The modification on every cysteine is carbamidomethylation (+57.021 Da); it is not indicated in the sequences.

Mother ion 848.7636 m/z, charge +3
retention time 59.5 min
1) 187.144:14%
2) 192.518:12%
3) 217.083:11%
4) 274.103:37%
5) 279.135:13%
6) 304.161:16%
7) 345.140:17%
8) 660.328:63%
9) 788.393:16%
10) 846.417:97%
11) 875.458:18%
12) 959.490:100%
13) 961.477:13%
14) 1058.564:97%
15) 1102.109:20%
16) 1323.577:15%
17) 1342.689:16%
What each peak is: y2 at 304.161 | y5 at 660.328 | y6 at 846.417 | y7 at 959.490 | y8 at 1058.564 | y11 at 1342.689 | b2 at 217.083 | b3 at 274.103 | b4 at 345.140
First choice: TDGAPIMATGSTVGNIVLWNLEER
Chance of being right: 0.90
Mods: none | Formula: C110H178N30O37S | Calculated mass: 2543.2690 Da | Precursor error: -0.0 ppm | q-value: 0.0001 | Residues the ladder does not order: T1-D2, P5-V13, G14-I16, N20-E22, E23-R24

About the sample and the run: Derived from Nezara viridula. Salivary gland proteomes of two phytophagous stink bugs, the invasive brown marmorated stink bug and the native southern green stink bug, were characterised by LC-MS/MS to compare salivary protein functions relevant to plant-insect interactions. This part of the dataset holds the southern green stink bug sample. Sample conditions: material: salivary glands; sex and stage: mature female; extract: soluble protein extract, trypsin digest. The protein sample was treated with trypsin for digestion. The data come from Q Exactive Plus.